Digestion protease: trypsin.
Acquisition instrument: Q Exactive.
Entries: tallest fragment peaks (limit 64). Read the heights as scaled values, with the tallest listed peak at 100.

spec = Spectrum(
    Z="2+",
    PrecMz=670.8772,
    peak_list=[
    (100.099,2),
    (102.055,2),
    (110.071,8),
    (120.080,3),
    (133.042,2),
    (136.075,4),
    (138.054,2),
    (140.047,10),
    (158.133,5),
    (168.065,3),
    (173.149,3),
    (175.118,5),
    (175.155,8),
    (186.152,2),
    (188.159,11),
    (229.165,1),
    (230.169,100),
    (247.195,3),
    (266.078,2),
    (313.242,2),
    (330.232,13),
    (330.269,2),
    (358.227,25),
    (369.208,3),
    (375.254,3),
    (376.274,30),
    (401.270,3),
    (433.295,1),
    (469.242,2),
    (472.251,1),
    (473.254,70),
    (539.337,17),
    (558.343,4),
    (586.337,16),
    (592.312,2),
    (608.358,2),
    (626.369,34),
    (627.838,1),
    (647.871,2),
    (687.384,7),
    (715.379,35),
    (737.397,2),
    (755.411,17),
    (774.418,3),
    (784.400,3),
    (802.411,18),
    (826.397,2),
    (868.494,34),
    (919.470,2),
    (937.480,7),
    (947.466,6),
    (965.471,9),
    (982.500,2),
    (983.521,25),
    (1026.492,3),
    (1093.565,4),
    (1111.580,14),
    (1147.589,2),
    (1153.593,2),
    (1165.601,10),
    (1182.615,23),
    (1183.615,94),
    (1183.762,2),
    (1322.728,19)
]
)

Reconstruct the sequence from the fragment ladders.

At charge 2+, a precursor m/z of 670.8772 gives a neutral mass of 1339.740 Da.

y ions in order from the C-terminus, measured from water plus a proton (19.018):
y1 376.274: +357.256 = K(+229.16)
y2 539.337: +163.063 = Y
y3 626.369: +87.032 = S
y4 755.411: +129.042 = E
y5 868.494: +113.083 = L/I
y6 983.521: +115.027 = D
From the end of the y ladder to the whole peptide (MH+): 357.23 = Q with the terminal +229.16

b series, N-terminal residue first, counted from a proton (1.007):
b1 358.227: +357.220 = Q with the terminal +229.16
b2 473.254: +115.027 = D
b3 586.337: +113.083 = L/I
b4 715.379: +129.042 = E
b5 802.411: +87.032 = S
b6 965.471: +163.060 = Y
The gap from the last b ion to the whole peptide (MH+, less water) is 357.27, which corresponds to K(+229.16)

Matched peptide: (+229.16)-QDLESYK(+229.16). Calculated mass: 1339.739 Da. The mass differences alone cannot distinguish L from I.

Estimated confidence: confident, 99%
Fragment assignments: 102.06 is immonium E | 136.08 is immonium Y | 230.17 is intact tag | 330.23 is a1 | 358.23 is b1 | 376.27 is y1 | 473.25 is b2 | 539.34 is y2 | 558.34 is a3 | 586.34 is b3 | 608.36 is y3-H2O | 626.37 is y3 | 687.38 is a4 | 715.38 is b4 | 737.40 is y4-H2O | 755.41 is y4 | 774.42 is a5 | 784.40 is b5-H2O | 802.41 is b5 | 868.49 is y5 | 937.48 is a6 | 947.47 is b6-H2O | 965.47 is b6 | 983.52 is y6